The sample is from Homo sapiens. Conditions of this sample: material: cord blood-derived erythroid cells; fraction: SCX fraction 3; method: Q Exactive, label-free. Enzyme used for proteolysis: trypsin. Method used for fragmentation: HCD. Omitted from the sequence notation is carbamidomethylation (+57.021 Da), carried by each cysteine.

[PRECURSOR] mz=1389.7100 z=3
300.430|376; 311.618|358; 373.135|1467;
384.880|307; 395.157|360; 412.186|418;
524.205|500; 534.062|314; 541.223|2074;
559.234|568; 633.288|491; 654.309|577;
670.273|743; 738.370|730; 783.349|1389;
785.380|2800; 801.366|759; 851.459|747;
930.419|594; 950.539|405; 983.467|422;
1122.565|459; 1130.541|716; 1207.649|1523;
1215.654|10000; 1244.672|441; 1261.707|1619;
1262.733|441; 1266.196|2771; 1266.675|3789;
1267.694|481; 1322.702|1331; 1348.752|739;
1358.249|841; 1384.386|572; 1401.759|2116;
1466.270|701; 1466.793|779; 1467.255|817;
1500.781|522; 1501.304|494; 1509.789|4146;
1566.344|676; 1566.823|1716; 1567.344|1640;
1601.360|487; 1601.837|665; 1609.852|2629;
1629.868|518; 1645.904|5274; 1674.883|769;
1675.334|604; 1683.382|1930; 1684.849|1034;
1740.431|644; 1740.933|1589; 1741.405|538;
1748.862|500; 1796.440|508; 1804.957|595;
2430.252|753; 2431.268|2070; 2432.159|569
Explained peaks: 738.370 -> y6 | 851.459 -> y7 | 950.539 -> y8 | 1261.707 -> y11 | 1348.752 -> y12 | 1645.904 -> y15 | 2430.252 -> y23 | 1215.654 -> y23++ | 1266.196 -> y24++ | 1322.702 -> y25++ | 1358.249 -> y26++ | 1401.759 -> y27++ | 1466.270 -> y28++ | 1509.789 -> y29++ | 1566.344 -> y30++ | 1609.852 -> y31++ | 1683.382 -> y32++ | 559.234 -> b5 | 801.366 -> b7 | 1244.672 -> y11-NH3 | 1500.781 -> y29-H2O++ | 1601.360 -> y31-NH3++ | 1674.883 -> y32-NH3++ | 412.186 -> b4-H2O | 541.223 -> b5-H2O | 670.273 -> b6-H2O | 783.349 -> b7-H2O | 930.419 -> b8-H2O | 1130.541 -> b10-H2O | 373.135 -> NEE internal | 2431.268 -> y23 13C
Peptide call: ESVNEELFSLSESALTPGAENTSKPSLSPTLVLNNSYLK via the M+1 peak (confidence 90%)
Modified residues: none; Cleavages seen: 17 of 38; Protein's organism: Homo sapiens; Order not fixed by the main ion series: E1-E5, E6-L7, P17-K24, P25-L27, P29-L31, N34-K39